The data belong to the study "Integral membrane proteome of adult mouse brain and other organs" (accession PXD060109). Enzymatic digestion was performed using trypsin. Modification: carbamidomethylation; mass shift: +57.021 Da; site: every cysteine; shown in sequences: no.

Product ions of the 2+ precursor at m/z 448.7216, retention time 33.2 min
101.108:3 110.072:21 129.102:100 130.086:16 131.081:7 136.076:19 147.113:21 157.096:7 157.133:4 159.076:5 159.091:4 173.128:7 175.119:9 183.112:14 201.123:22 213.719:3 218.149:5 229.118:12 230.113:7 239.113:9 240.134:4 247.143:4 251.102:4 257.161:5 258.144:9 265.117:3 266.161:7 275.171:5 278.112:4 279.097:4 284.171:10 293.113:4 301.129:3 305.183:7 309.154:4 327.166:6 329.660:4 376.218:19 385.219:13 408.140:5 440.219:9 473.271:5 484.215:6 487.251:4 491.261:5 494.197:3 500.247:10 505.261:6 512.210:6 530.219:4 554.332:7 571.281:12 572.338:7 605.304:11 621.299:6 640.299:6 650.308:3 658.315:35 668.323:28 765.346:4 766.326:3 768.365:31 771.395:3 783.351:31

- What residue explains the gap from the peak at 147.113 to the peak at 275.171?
  A gap of 128.058 fits glutamine (Q), residue mass 128.059.

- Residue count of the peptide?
  A total of 7 residues.

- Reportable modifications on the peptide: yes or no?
  No, there is none to report.

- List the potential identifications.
  LDYETQK 99%

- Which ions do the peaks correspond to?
  - Imm-K, 101.108
- y1-H2O, 129.102
- y1-NH3, 130.086
- Imm-Y, 136.076
- y1, 147.113
- a2, 201.123
- b2, 229.118
- y2-H2O, 257.161
- y2-NH3, 258.144
- y2, 275.171
- y3, 376.218
- internal DYE, 408.140
- y4-H2O, 487.251
- y4, 505.261
- y5-H2O, 650.308
- y5, 668.323
- y6-H2O, 765.346
- y6-NH3, 766.326
- y6, 783.351
Likely co-fragmented peptide: KYNWSAK [z=2] - y2 218.149, y3 305.183, y4 491.261, y5 605.304, y6 768.365